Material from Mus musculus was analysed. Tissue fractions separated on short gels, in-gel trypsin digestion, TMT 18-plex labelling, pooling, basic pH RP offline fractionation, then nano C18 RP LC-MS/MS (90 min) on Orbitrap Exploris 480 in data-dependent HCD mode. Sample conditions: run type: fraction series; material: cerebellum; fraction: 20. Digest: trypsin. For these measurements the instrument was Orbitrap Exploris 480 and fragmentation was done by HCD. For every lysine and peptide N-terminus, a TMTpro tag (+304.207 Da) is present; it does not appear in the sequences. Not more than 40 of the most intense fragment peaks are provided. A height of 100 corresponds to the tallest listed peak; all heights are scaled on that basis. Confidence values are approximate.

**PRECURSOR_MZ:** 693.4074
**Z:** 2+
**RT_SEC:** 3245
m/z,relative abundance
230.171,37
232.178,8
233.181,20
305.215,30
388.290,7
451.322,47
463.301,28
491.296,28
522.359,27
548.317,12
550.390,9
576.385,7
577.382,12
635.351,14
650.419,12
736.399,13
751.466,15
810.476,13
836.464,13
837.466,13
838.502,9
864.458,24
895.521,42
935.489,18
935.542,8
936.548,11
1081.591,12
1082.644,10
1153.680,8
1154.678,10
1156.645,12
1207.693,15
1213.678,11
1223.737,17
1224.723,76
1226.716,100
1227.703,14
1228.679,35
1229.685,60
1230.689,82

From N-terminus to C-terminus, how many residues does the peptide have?
7 residues long.

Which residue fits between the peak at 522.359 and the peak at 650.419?
Observed difference: 128.060. Matching residue: glutamine (Q). Residue mass: 128.059.

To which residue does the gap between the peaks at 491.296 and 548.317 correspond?
A residue mass of 57.021, that of glycine (G), matches the observed gap of 57.021.

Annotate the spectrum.
intact tag 305.215
y1 451.322
a1 463.301
b1 491.296
y2 522.359
b2 548.317
b3 635.351
y3 650.419
b4 736.399
y4 751.466
a5 836.464
a5 isotope 837.466
y5 838.502
b5 864.458
y6 895.521
b6 935.489

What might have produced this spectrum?
WGSTQAK
Estimated confidence: 99%

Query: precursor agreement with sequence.
Theoretical m/z 693.4053; mass error +3.1 ppm.